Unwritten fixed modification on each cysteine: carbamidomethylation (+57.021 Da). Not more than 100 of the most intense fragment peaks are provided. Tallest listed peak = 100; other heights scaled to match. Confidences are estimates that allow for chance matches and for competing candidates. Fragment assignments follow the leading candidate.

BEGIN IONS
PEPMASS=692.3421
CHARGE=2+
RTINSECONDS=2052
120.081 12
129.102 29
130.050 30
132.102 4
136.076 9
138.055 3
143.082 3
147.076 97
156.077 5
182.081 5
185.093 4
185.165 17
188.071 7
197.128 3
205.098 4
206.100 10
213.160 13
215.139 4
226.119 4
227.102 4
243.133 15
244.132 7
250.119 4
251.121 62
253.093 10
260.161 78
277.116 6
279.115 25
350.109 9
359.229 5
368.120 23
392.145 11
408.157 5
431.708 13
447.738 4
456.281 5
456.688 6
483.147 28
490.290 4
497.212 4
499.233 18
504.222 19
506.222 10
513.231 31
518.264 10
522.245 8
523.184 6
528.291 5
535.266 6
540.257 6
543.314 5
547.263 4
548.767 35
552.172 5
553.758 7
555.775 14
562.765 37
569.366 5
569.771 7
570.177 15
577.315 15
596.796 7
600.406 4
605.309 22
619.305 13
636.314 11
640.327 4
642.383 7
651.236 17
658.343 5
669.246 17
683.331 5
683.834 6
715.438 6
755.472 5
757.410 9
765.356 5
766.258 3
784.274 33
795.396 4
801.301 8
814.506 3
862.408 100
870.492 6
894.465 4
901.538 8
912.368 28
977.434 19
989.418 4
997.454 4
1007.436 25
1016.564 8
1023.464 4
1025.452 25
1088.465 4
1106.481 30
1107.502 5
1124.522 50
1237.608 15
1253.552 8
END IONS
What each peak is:
ion	m/z
y1	147.076
y2	260.161
b10	1124.522
b10²⁺	562.765
b7	784.274
b9²⁺	513.231
y1-NH3	130.050
b4	483.147
b8	912.368
b9	1025.452
b9-H2O	1007.436
b3	368.120
b9-H2O²⁺	504.222
int. IV-CO	185.165
b6	669.246
b6-H2O	651.236
y10²⁺	577.315
b5	570.177
y2-NH3	243.133
b11	1237.608
int. IV	213.160
b11²⁺	619.305
int. DH	253.093
b3-H2O	350.109
y8	901.538
y9	1016.564
b10-H2O²⁺	553.758
prec-NH3²⁺	683.834
b8²⁺	456.688
y6	715.438
b5-H2O	552.172
prec-H2O²⁺	683.331
b10-NH3	1107.502
int. VDKI	456.281
y3	359.229
a9	997.454
y5	600.406
y7	814.506
b7-H2O	766.258
Best candidate: DDHDSVDKIVIQ
Certainty: almost certain, 99%
Other candidates: none close
Theoretical neutral mass: 1382.6678 Da | Precursor mass error: +1.4 ppm | Intensity explained: 53% | Cleavages seen: 10 of 11 | Observed mass: 1382.670 Da | Residues the ladder does not order: none

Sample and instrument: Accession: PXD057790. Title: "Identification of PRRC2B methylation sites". Organism: Homo sapiens. Conditions of this sample: strain: HEK 293T; extract: chymotrypsin digest. Cleavage enzyme: chymotrypsin. Acquisition: HCD on Q Exactive.